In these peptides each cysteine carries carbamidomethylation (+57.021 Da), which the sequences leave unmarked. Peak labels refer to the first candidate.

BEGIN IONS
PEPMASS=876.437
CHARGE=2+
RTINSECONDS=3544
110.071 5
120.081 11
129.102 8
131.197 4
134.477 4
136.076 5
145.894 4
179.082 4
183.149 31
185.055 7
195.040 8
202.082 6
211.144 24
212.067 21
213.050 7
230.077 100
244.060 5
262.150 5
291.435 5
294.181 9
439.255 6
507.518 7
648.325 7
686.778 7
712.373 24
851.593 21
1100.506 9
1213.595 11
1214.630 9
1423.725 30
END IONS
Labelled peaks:
ion	m/z
b2	230.077
internal PL-CO	183.149
y12	1423.725
y12++	712.373
internal PL	211.144
b2-H2O	212.067
imm(F)	120.081
y10	1213.595
y2	294.181
y9	1100.506
y1-H2O	129.102
b2-NH3	213.050
a2	202.082
imm(H)	110.071
Match: DNVPLIDVTQHGFFK with a sodium ion in place of a proton (+21.982 Da) (unlocalised)
Conf.: low, 40%

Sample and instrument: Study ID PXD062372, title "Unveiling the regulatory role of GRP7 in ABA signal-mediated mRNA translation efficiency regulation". Sample species: Arabidopsis thaliana. Sample details: material: seedlings, 3 days old; strain: Col-0; genotype: pACTIN2::FLAG-eL18y transgenic; extract: anti-FLAG immunoprecipitate; method: in-gel digest, nanoLC-MS/MS Q Exactive. Proteins were proteolysed with trypsin. The peptide ions were fragmented by HCD.